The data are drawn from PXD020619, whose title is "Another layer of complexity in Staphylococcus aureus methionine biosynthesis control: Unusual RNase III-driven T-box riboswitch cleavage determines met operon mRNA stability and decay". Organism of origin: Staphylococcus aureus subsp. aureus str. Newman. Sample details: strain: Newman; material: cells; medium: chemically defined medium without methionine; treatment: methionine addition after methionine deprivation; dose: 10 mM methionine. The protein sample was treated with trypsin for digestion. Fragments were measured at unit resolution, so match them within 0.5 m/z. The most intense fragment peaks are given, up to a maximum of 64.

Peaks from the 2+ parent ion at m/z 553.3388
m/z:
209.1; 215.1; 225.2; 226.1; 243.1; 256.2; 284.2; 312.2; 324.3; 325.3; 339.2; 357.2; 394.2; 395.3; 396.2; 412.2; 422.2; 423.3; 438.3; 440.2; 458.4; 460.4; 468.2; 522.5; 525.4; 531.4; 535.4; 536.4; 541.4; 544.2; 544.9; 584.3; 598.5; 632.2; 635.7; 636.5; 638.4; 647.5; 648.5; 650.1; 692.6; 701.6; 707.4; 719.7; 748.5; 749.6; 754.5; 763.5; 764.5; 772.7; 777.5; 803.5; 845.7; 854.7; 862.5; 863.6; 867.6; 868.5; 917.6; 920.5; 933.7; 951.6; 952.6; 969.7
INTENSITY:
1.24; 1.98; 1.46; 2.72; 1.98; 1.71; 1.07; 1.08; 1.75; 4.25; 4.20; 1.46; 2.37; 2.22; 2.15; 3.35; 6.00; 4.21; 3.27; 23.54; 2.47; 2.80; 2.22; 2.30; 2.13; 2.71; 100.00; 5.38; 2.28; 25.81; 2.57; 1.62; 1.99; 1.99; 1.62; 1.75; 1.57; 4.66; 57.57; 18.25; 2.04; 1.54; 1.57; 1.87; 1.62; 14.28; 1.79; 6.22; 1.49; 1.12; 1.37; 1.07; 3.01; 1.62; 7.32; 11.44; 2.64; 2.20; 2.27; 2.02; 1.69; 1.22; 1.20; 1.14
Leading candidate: ELNTPLIVAK[Label:13C(6)15N(2)]
Est. probability: 99%
Alternative assignments: -
Modified residues: a heavy SILAC label on K10
Error: -0.3 ppm
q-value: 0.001
Interpreted peaks:
- y2, 226.1
- y3, 325.3
- b3-H2O, 339.2
- y4, 438.3
- b4-H2O, 440.2
- b4, 458.4
- precursor-H2O²⁺, 544.2
- y6, 648.5
- b6-H2O, 650.1
- y7, 749.6
- b7-H2O, 763.5
- y8-H2O, 845.7
- b8-H2O, 862.5
- y8, 863.6